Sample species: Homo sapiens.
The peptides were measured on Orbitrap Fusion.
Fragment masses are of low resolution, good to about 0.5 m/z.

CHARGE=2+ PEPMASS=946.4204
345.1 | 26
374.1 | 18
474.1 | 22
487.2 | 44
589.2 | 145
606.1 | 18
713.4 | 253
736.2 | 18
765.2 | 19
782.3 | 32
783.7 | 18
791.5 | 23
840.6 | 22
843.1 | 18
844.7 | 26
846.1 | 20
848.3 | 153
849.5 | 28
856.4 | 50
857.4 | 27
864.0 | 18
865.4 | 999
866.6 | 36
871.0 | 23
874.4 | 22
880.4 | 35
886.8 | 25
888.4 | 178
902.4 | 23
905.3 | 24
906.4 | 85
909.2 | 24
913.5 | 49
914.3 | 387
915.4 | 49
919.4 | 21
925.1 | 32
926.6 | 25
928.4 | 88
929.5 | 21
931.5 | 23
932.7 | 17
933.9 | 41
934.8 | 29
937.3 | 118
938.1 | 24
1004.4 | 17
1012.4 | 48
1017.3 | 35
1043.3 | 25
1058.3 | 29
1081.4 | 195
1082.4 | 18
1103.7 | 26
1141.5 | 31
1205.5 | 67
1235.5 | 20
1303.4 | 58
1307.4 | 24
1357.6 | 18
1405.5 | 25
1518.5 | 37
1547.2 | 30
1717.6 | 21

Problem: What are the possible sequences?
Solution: (tmt)-DEDM(ox)LYS(ph)PELAQR
Confidence: confident, 99%

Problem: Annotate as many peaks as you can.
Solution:
  345.1 b1
  374.1 y3
  474.1 b2
  487.2 y4
  589.2 b3
  713.4 y6
  736.2 b4
  782.3 y7-H3PO4
  880.4 y7
  937.3 p-H2O 2+
  1012.4 b6
  1043.3 y8
  1081.4 b7-H3PO4
  1082.4 b7-H3PO4 13C
  1205.5 y10-H3PO4
  1303.4 y10
  1307.4 b9-H3PO4
  1405.5 b9
  1518.5 b10
  1717.6 b12

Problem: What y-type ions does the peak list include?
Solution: y3, y4, y6, y7, y8 and y10.

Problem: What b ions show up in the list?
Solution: b1, b2, b3, b4, b6, b9, b10 and b12.

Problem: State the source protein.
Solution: WW domain-binding protein 11 (WBP11, Q9Y2W2), residues 231 to 243.